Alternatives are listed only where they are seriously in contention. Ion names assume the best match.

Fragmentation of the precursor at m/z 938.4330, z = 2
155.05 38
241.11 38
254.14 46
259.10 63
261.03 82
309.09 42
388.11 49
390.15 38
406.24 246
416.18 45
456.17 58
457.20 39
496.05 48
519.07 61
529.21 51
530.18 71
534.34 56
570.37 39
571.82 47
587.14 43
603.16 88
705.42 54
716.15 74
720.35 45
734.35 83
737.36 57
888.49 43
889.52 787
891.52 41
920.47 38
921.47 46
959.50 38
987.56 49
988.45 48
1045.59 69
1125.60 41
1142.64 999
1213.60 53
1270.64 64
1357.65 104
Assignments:
155.05: y_1
261.03: b_2
309.09: y_3
390.15: b_3
406.24: y_4
519.07: b_4
534.34: y_6
571.82: y_13^2+
705.42: y_8
716.15: b_7-H2O
734.35: b_7
888.49: b_9
889.52: y_10
959.50: a_10
987.56: b_10
1045.59: y_12
1125.60: y_13-NH3
1142.64: y_13
1213.60: y_14
1270.64: y_15
1357.65: y_16
Proposed peptides: {"MEEESGAPGVPSGNGAPGPK(+8)": "99%"}
PTMs: a heavy SILAC label on K20 | Elemental formula: C71[13C]6H122N20[15N]2O30S | Monoisotopic mass: 1874.8560 Da | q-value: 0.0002 | Species: Homo sapiens | Neutral mass: 1874.851 Da

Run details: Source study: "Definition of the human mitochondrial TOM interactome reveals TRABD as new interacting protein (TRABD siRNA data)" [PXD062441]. Source organism: Homo sapiens. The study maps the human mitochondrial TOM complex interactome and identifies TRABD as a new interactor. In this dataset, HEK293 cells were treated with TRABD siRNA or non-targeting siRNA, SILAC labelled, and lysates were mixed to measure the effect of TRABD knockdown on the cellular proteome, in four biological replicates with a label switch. Experimental condition: strain: HEK293 Flp-In T-REx; material: whole cell lysate; medium: SILAC DMEM high glucose with 10% dialyzed FBS; time: 72 h after siRNA transfection; silac mix: TRABD siRNA versus non-targeting siRNA. enzyme=trypsin. For these measurements the instrument was Orbitrap Ascend and fragmentation was done by HCD. Fragments were measured at unit resolution, so match them within 0.5 m/z.